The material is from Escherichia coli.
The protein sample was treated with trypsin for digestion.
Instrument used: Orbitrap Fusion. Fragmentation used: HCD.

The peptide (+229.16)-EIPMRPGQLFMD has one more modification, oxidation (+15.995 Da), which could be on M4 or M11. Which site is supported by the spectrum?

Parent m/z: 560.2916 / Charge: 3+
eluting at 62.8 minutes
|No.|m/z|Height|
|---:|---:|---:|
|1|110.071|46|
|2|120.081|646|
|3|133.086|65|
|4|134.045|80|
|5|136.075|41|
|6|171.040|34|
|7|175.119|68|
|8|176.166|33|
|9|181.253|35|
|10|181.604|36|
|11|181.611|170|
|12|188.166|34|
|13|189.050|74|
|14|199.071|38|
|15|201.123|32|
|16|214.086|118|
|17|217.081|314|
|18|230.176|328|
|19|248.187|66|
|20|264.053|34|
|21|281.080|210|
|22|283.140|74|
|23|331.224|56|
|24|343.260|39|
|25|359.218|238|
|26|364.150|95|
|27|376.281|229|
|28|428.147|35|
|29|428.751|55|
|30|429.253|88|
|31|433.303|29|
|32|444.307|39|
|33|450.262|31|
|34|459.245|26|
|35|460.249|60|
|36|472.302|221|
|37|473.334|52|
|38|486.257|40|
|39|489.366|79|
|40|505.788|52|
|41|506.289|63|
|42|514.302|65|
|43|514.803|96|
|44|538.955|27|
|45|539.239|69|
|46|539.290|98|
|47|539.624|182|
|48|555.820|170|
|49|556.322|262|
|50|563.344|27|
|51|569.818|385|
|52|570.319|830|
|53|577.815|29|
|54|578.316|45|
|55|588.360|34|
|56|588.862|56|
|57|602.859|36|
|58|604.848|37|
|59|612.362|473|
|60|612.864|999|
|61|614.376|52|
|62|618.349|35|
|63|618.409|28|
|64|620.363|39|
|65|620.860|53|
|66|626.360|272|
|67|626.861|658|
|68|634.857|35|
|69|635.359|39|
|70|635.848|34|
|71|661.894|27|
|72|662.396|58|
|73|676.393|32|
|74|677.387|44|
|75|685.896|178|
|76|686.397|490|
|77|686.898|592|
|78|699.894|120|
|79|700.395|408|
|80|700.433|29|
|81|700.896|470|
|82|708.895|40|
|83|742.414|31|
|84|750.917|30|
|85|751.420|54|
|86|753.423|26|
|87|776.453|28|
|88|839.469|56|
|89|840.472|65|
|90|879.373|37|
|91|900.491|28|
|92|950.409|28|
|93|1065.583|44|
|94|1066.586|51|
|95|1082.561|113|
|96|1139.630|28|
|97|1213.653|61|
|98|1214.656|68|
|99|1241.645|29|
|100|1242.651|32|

M11, not M4, is consistent with b8++ at 569.818, b9++ at 626.360 and b4 at 700.395. It sits on M11: (+229.16)-EIPMRPGQLFM(+15.99)D.

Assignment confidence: 99%
Peak annotations: 120.081 [immonium F]; 700.395 [b4]; 569.818 [b8++]; 217.081 [y2-CH4SO]; 626.360 [b9++]; 359.218 [b1]; 472.302 [b2]; 281.080 [y2]; 699.894 [b10++]; 364.150 [y3-CH4SO]; 134.045 [y1]; 283.140 [PGQ internal]; 506.289 [b7++ isotope]; 839.469 [b5-NH3]; 331.224 [a1]; 428.751 [b5++]; 505.788 [b7++]; 444.307 [a2]; 428.147 [y3]; 538.955 [p-CH4SO+++]